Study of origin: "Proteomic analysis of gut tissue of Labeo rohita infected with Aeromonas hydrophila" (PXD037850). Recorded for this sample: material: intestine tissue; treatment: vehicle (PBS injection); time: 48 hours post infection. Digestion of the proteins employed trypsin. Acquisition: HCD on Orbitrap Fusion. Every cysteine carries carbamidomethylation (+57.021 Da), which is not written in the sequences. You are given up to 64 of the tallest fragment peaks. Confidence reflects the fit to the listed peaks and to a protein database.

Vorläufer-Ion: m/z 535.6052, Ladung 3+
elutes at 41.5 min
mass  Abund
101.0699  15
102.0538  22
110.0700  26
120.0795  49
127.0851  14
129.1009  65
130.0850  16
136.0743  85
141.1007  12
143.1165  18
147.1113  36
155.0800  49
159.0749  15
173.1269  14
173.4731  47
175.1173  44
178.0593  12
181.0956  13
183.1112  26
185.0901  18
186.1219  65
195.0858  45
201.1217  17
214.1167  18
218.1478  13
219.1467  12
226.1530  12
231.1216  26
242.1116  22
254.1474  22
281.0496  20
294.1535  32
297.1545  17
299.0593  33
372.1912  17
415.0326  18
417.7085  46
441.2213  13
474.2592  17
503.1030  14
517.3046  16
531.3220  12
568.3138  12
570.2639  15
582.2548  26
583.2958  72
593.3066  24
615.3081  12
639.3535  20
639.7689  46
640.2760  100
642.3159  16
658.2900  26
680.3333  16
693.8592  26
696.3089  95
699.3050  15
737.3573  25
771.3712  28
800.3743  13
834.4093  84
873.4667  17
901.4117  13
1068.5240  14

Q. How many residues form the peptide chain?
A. It has 14 residues.

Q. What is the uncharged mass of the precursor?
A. By the relation M = (m/z − 1.00728) × 3, M is 1603.794 Da.

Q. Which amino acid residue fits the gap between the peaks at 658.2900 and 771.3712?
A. The gap amounts to 113.0812; the matching residue is leucine or isoleucine (L/I) at residue mass 113.0841.

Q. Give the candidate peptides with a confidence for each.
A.
1. YNDKHIPGSPFMAK | very likely

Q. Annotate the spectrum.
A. 147.1113 is y1+ | 218.1478 is y2+ | 593.3066 is y5+ | 297.1545 is y5++ | 680.3333 is y6+ | 737.3573 is y7+ | 834.4093 is y8+ | 417.7085 is y8++ | 658.2900 is b5+ | 771.3712 is b6+ | 129.1009 is y1-H2O+ | 130.0850 is y1-NH3+ | 201.1217 is y2-NH3+ | 640.2760 is b5-H2O+ | 242.1116 is int. PGS | 110.0700 is imm(H) | 120.0795 is imm(F) | 136.0743 is imm(Y)

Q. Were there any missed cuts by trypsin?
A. 1 skipped, after K4.

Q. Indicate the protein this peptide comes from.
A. Filamin-A-like isoform X2 (ROHU_022969, A0A498MUQ8), residues 1779 to 1792; number of other genes with the same peptide: 1.

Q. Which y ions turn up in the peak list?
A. y1, y2, y5, y6, y7 and y8.

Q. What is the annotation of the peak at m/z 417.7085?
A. m/z 417.7085: y8++, the last 8 residues (PGSPFMAK), charge 2+.